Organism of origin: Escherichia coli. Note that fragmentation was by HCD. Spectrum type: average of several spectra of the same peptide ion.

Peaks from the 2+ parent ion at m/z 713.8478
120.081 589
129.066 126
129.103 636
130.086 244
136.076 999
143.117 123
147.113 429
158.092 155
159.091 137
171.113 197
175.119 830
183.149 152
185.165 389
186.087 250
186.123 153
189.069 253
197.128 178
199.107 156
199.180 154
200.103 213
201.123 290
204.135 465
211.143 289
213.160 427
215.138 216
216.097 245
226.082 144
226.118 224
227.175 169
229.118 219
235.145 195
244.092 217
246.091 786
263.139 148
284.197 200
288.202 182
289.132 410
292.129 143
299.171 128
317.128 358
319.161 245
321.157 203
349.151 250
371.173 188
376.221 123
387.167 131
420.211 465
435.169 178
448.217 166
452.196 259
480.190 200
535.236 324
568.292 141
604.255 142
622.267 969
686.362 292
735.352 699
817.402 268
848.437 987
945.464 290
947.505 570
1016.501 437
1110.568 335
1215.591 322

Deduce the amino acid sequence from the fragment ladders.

The precursor at m/z 713.8478 with charge 2+ has a neutral mass of 1425.681 Da.

y ladder (C-terminus first), start = water + proton (19.018):
y1 147.113: +128.095 = K
y2 204.135: +57.022 = G
y3 319.161: +115.026 = D
y4 420.211: +101.050 = T
y5 535.236: +115.025 = D
y6 622.267: +87.031 = S
y7 735.352: +113.085 = L/I
y8 848.437: +113.085 = L/I
y9 947.505: +99.068 = V
y10 1110.568: +163.063 = Y
From the last y ion up to MH+: 316.12 = an unresolved gap

The b ladder begins at 1.007 (a proton) and is read from the N-terminus:
b2 189.069: +188.062 = a gap (could be G + M, or S + T, in either order)
b3 246.091: +57.022 = G
b4 317.128: +71.037 = A
b5 480.190: +163.062 = Y

These steps get as far as [188.062]GAYVLLSDTDGK, leaving the gaps open. Mass does not tell L from I, so L stands for either.

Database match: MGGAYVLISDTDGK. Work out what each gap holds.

188.062 Da is MG, whose residues add up to 188.062.
Peptide mass: 1425.681 Da (calculated).

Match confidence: 99%
Peaks accounted for: 136.076 (Y immonium) | 848.437 (y8) | 622.267 (y6) | 246.091 (b3) | 735.352 (y7) | 129.103 (y1-H2O) | 947.505 (y9) | 420.211 (y4) | 204.135 (y2) | 147.113 (y1) | 213.160 (internal-VL) | 289.132 (a4) | 185.165 (internal-VL-CO) | 317.128 (b4) | 1110.568 (y10) | 535.236 (y5) | 201.123 (internal-IS) | 452.196 (a5) | 189.069 (b2) | 186.087 (internal-GGA) | 349.151 (internal-GGAY) | 319.161 (y3) | 130.086 (y1-NH3) | 480.190 (b5) | 235.145 (internal-YV-CO) | 227.175 (internal-LI) | 199.180 (internal-LI-CO) | 186.123 (y2-H2O) | 263.139 (internal-YV) | 292.129 (internal-GAY) | 604.255 (y6-H2O) | 129.066 (internal-GA) | 376.221 (internal-YVL)